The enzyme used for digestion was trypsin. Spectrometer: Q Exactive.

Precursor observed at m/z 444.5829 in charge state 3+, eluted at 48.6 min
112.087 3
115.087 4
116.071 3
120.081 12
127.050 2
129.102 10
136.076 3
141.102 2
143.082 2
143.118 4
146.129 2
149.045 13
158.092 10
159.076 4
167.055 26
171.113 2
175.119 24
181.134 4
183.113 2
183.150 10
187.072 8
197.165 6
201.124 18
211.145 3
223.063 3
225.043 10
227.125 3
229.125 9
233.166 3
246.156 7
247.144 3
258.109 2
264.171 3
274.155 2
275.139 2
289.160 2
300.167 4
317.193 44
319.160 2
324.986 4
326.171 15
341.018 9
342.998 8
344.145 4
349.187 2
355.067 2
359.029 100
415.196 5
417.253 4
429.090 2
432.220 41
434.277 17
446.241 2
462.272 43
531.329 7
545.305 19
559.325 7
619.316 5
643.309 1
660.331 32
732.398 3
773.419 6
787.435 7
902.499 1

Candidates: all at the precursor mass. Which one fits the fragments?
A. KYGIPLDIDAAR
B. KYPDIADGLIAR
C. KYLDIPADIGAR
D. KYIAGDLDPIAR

Select A (KYGIPLDIDAAR).

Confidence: almost certain, 99%
Peak annotations: 112.087 is R-17 immonium, 115.087 is int(AA-28), 136.076 is Y immonium, 143.082 is int(AA), 143.118 is int(GI-28), 158.092 is y1-17, 159.076 is int(DA-28), 171.113 is int(GI), 175.119 is y1, 183.150 is int(IP-28), 187.072 is int(DA), 211.145 is int(IP), 246.156 is y2, 258.109 is int(DAA), 264.171 is a2, 274.155 is b2-18, 275.139 is b2-17, 300.167 is y3-17, 317.193 is y3, 326.171 is int(PLD), 344.145 is int(DID), 349.187 is b3, 415.196 is y4-17, 432.220 is y4, 434.277 is a4, 462.272 is b4, 531.329 is a5, 545.305 is y5, 559.325 is b5, 643.309 is y6-17, 660.331 is y6, 773.419 is y7, 787.435 is b7